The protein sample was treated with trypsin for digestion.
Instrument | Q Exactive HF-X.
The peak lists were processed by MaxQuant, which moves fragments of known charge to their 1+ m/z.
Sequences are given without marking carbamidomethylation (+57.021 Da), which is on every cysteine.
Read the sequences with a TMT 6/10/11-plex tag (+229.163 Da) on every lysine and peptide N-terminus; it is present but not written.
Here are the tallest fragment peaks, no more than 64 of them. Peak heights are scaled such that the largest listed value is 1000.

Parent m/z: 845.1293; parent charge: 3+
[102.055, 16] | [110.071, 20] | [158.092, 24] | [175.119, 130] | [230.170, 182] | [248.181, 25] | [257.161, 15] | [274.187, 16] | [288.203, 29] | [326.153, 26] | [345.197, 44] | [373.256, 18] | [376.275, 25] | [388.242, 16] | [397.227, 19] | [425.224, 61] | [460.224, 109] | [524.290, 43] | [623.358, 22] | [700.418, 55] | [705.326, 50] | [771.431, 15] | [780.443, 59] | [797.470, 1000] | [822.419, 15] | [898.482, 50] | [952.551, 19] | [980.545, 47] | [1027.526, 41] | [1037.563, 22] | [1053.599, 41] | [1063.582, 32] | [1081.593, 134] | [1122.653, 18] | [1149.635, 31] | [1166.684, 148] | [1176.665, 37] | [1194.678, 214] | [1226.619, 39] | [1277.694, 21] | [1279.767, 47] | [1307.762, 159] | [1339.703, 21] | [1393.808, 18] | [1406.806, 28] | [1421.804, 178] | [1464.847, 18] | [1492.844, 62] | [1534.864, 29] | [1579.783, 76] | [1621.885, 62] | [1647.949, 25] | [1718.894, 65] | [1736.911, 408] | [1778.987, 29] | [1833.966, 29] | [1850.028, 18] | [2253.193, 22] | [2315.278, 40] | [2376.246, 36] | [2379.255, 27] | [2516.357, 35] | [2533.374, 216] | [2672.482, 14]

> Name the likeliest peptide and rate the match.
- DDYKTLINAEDPPMVVVR (prob. 0.99)

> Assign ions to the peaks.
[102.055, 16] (imm. E) | [110.071, 20] (?) | [158.092, 24] (y1-NH3+) | [175.119, 130] (y1+) | [230.170, 182] (whole tag) | [248.181, 25] (?) | [257.161, 15] (y2-NH3+) | [274.187, 16] (y2+) | [288.203, 29] (?) | [326.153, 26] (int. PPM) | [345.197, 44] (b1+) | [373.256, 18] (y3+) | [376.275, 25] (?) | [388.242, 16] (?) | [397.227, 19] (?) | [425.224, 61] (int. PPMV) | [460.224, 109] (b2+) | [524.290, 43] (int. PPMVV) | [623.358, 22] (int. PPMVVV) | [700.418, 55] (y6+) | [705.326, 50] (?) | [771.431, 15] (?) | [780.443, 59] (y7-NH3+) | [797.470, 1000] (y7+) | [822.419, 15] (?) | [898.482, 50] (?) | [952.551, 19] (a4+) | [980.545, 47] (b4+) | [1027.526, 41] (?) | [1037.563, 22] (?) | [1053.599, 41] (a5+) | [1063.582, 32] (b5-H2O+) | [1081.593, 134] (b5+) | [1122.653, 18] (?) | [1149.635, 31] (?) | [1166.684, 148] (a6+) | [1176.665, 37] (b6-H2O+) | [1194.678, 214] (b6+) | [1226.619, 39] (y11+) | [1277.694, 21] (?) | [1279.767, 47] (a7+) | [1307.762, 159] (b7+) | [1339.703, 21] (y12+) | [1393.808, 18] (a8+) | [1406.806, 28] (?) | [1421.804, 178] (b8+) | [1464.847, 18] (a9+) | [1492.844, 62] (b9+) | [1534.864, 29] (?) | [1579.783, 76] (?) | [1621.885, 62] (b10+) | [1647.949, 25] (?) | [1718.894, 65] (b11-H2O+) | [1736.911, 408] (b11+) | [1778.987, 29] (?) | [1833.966, 29] (b12+) | [1850.028, 18] (?) | [2253.193, 22] (?) | [2315.278, 40] (?) | [2376.246, 36] (?) | [2379.255, 27] (?) | [2516.357, 35] (?) | [2533.374, 216] (p+) | [2672.482, 14] (?)